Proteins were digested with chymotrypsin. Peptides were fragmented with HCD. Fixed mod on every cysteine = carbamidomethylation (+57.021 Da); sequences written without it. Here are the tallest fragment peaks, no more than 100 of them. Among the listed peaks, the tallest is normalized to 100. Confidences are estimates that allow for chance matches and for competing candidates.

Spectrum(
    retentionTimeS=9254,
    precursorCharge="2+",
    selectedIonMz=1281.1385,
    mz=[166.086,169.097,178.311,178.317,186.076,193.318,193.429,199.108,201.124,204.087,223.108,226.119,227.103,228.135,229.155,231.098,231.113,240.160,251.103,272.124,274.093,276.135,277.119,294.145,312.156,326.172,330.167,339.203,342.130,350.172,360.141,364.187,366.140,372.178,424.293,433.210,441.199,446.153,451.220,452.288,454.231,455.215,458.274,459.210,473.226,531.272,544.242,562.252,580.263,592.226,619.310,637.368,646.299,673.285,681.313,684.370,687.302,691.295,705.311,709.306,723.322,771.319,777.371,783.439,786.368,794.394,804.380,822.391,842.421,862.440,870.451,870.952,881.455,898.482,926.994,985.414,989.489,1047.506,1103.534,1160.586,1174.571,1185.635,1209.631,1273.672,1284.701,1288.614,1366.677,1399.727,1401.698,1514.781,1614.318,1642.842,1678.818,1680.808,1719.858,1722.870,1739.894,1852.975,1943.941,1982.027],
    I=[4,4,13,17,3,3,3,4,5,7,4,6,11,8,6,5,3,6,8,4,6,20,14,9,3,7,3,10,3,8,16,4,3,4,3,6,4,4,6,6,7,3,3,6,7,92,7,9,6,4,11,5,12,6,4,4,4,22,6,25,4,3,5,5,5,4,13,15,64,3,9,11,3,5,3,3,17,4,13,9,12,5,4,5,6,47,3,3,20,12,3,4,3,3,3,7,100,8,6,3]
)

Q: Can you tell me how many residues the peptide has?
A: It contains 22 residues.

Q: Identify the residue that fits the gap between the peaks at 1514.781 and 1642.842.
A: The match is glutamine (Q): gap 128.061, residue mass 128.059.

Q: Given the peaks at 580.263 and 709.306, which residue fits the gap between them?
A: The match is glutamate (E): gap 129.043, residue mass 129.043.

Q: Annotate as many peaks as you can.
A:
ion	m/z
internal VT	201.12
a2	223.11
internal PQ	226.12
internal IN	228.14
internal TE	231.10
b2	251.10
internal PVD	312.16
internal VTE	330.17
internal LPQ	339.20
internal TEE-H2O	342.13
b3	350.17
internal TEE	360.14
internal YVT	364.19
internal EEL	372.18
b4-H2O	433.21
b4	451.22
internal LPQL	452.29
internal VTEE	459.21
internal TEEL	473.23
y4	531.27
b5-H2O	562.25
b5	580.26
internal PQLINA	637.37
y5	646.30
a6	681.31
b6-H2O	691.30
b6	709.31
a7	794.39
b7-H2O	804.38
b7	822.39
y7	842.42
y15(2+)	870.45
y15(2+) iso1	870.95
y16(2+)	926.99
y8	989.49
b9	1047.51
y9	1103.53
b10	1160.59
y10	1174.57
b11	1273.67
y11	1288.61
y12	1401.70
y13	1514.78
y14	1642.84
b15	1719.86
y15-NH3	1722.87
y15	1739.89
y16	1852.98
y17	1982.03

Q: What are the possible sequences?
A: {"SYVTEELPQLINANFPVDPQRM": 0.99}

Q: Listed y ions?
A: y4, y5, y7, y8, y9, y10, y11, y12, y13, y14, y15, y16 and y17.